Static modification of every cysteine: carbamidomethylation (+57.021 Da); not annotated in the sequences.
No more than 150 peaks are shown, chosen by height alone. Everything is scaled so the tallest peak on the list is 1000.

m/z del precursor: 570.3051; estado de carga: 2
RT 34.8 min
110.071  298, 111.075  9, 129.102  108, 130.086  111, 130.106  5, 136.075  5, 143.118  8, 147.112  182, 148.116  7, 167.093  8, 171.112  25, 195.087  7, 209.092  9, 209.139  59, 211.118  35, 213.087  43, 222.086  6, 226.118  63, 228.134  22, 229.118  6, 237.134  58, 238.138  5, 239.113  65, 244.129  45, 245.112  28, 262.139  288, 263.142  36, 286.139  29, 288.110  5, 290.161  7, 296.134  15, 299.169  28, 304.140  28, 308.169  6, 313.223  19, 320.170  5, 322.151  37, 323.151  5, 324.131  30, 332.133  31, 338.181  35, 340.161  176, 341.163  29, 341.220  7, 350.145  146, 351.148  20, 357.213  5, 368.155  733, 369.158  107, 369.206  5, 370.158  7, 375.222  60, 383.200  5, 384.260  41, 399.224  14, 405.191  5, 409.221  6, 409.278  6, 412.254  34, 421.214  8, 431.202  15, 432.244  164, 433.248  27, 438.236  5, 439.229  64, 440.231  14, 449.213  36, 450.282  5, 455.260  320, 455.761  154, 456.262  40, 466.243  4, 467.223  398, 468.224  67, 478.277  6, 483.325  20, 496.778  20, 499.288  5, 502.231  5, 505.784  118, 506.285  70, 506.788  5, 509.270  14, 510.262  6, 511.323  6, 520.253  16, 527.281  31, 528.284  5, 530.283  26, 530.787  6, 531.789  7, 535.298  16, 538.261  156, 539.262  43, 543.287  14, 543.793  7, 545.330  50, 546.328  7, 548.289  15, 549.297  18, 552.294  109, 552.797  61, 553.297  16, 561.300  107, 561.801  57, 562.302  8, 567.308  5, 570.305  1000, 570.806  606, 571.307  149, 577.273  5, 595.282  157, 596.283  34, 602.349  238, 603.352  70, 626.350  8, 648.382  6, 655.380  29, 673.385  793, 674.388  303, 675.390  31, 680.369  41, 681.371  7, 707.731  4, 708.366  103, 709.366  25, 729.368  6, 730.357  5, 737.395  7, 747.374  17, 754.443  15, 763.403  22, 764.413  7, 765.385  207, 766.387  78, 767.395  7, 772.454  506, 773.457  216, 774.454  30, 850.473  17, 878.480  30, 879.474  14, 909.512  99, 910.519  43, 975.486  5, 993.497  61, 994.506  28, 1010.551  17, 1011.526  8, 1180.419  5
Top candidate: [Acetyl]-STHVAGLGLDK, 99%
Molecular formula: C49H82N14O17 | Monoisotopic mass: 1138.5982 Da | Precursor mass error: -2.3 ppm | Backbone bonds with an ion: 10 of 10 | Protein match: Fibronectin type III domain-containing protein 11 (FNDC11, Q9BVV2) | Organism: Homo sapiens | Order not shown by the fragments: none
Annotation:
immonium H 110.071
immonium H M+1 111.075
y1-H2O 129.102
y1-NH3 130.086
y1-H2O M+1 130.106
int. VA-CO 143.118
y1 147.112
y1 M+1 148.116
int. VA 171.112
int. HV-CO 209.139
int. TH-CO 211.118
b2-H2O 213.087
int. VAG 228.134
int. LD 229.118
int. HV 237.134
int. HV M+1 238.138
int. TH 239.113
y2-H2O 244.129
y2-NH3 245.112
y2 262.139
y2 M+1 263.142
int. GLD 286.139
int. AGLG 299.169
int. HVA 308.169
int. THV-H2O 320.170
int. THV 338.181
a3 340.161
a3 M+1 341.163
int. VAGL 341.220
b3-H2O 350.145
b3-H2O M+1 351.148
y3-H2O 357.213
b3 368.155
b3 M+1 369.158
b3 M+2 370.158
y3 375.222
b8^2+ 383.200
int. LGLD 399.224
int. THVA 409.221
y4 432.244
y4 M+1 433.248
a4 439.229
a4 M+1 440.231
b4-H2O 449.213
y9^2+ 455.260
y9^2+ M+1 455.761
y9^2+ M+2 456.262
b4 467.223
b4 M+1 468.224
y10-H2O^2+ 496.778
y10^2+ 505.784
y10^2+ M+1 506.285
y10^2+ M+2 506.788
a5 510.262
b5-H2O 520.253
b5 538.261
b5 M+1 539.262
y5 545.330
precursor-H2O^2+ 561.300
precursor-H2O^2+ M+1 561.801
precursor-H2O^2+ M+2 562.302
precursor^2+ 570.305
precursor^2+ M+1 570.806
precursor^2+ M+2 571.307
b6-H2O 577.273
b6 595.282
b6 M+1 596.283
y6 602.349
y6 M+1 603.352
y7-H2O 655.380
y7 673.385
y7 M+1 674.388
y7 M+2 675.390
a7 680.369
a7 M+1 681.371
b7 708.366
b7 M+1 709.366
a8 737.395
b8-H2O 747.374
y8-H2O 754.443
b8 765.385
b8 M+1 766.387
b8 M+2 767.395
y8 772.454
y8 M+1 773.457
y8 M+2 774.454
y9 909.512
y9 M+1 910.519
b10-H2O 975.486
b10 993.497
b10 M+1 994.506
y10 1010.551

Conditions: The sample comes from Homo sapiens. Digestion: trypsin. Precursors were fragmented using HCD.